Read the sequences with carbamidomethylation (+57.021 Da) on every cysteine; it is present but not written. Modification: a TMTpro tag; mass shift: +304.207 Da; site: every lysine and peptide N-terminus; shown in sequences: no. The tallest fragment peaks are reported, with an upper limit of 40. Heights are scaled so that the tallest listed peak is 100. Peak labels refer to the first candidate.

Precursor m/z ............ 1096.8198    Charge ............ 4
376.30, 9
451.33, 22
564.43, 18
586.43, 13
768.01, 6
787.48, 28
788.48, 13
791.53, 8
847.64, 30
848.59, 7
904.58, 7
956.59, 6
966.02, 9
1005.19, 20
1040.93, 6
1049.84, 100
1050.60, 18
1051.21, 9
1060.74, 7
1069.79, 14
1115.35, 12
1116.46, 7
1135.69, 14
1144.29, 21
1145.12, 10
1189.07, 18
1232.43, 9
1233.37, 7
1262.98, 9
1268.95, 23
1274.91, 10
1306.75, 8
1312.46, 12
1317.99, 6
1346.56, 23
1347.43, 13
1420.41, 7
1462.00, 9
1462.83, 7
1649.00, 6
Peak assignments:
  1049.84 y_17²⁺
  847.64 b_14²⁺
  787.48 b_5
  1346.56 y_23²⁺
  451.33 y_1
  1144.29 b_20²⁺
  1005.19 b_18²⁺
  1189.07 y_19²⁺
  564.43 y_2
  1069.79 b_19-H2O²⁺
  788.48 b_5+i
  586.43 b_3
  1115.35 y_18²⁺
  376.30 b_1
  1232.43 y_20²⁺
  1462.00 b_27-H2O²⁺
  791.53 y_4
  904.58 y_5
  1060.74 a_8
  1649.00 y_29²⁺
  1317.99 y_22²⁺
  956.59 y_15-H2O²⁺
What it could be: {"APISNPGM[+15.9949]SEAGNFGGNSFMPAN[+0.9840]GLTVAQNQVLNLIK": "60%", "APISNPGM[+15.9949]SEAGNFGGNSFMPANGLTVAQN[+0.9840]QVLNLIK": "15%"}
Localization is not certain.

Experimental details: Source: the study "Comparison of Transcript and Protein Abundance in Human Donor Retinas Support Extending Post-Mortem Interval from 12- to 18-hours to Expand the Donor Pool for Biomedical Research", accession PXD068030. The sample derives from Homo sapiens. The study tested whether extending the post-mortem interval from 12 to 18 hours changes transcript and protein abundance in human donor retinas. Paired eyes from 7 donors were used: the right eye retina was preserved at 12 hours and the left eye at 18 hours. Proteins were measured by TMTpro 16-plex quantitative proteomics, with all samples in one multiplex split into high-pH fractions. Sample conditions: material: retina (macular punch inferior to fovea); mixed in multiplex: post-mortem interval 12 h and 18 h, 7 donors; fraction: high pH fraction 32% acetonitrile. Proteolytic enzyme: trypsin. These are CID spectra acquired on Orbitrap Eclipse. Expect fragment mass errors of up to 0.5 m/z.